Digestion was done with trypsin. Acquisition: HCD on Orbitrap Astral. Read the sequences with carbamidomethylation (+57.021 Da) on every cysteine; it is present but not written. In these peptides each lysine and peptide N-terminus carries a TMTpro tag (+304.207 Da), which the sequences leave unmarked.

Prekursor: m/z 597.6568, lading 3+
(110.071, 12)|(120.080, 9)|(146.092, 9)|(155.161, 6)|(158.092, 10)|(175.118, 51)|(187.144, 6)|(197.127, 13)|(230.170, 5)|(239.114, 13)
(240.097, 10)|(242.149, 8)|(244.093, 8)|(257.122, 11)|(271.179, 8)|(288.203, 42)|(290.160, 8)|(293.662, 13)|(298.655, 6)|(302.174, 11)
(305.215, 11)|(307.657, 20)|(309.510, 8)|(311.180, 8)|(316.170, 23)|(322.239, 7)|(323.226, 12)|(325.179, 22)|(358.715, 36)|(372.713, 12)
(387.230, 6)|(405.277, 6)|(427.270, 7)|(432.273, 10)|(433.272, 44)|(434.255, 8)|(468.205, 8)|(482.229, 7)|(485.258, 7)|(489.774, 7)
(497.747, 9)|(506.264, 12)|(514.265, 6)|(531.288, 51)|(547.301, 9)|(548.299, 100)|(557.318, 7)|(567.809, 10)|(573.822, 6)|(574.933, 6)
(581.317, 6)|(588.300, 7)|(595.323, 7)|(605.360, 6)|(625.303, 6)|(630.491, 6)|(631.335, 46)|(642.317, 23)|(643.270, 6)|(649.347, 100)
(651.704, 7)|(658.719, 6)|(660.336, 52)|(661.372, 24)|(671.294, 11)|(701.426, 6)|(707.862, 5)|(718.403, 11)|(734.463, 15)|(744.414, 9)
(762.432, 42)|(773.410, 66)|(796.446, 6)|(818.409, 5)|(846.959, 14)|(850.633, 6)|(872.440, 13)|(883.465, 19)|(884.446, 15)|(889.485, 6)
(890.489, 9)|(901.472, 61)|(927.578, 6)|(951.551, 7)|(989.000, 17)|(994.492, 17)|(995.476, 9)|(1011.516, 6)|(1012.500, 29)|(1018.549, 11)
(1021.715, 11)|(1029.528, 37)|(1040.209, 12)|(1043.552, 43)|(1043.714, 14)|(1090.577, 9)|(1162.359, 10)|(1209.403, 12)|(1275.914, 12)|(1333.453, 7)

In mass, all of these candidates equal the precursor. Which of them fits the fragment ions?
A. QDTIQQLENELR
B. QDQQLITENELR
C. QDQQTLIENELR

The answer is QDTIQQLENELR, option A.

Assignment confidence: 0.99
Identified fragments: y1 at 175.12, y2 at 288.20, y4 at 531.29, y5 at 660.34, y6 at 773.41, y7 at 901.47, y8 at 1029.53, b1 at 433.27, b2 at 548.30, b3 at 649.35, b4 at 762.43, b5 at 890.49, b6 at 1018.55, y1-NH3 at 158.09, y2-NH3 at 271.18, y4-NH3 at 514.27, y5-H2O at 642.32, y7-H2O at 883.47, y7-NH3 at 884.45, y8-H2O at 1011.52, y8-NH3 at 1012.50, y8-H2O^2 at 506.26, b3-H2O at 631.34, b4-H2O at 744.41, a1 at 405.28, IQ internal at 242.15, EN internal at 244.09, QQ internal at 257.12, tag ion at 305.22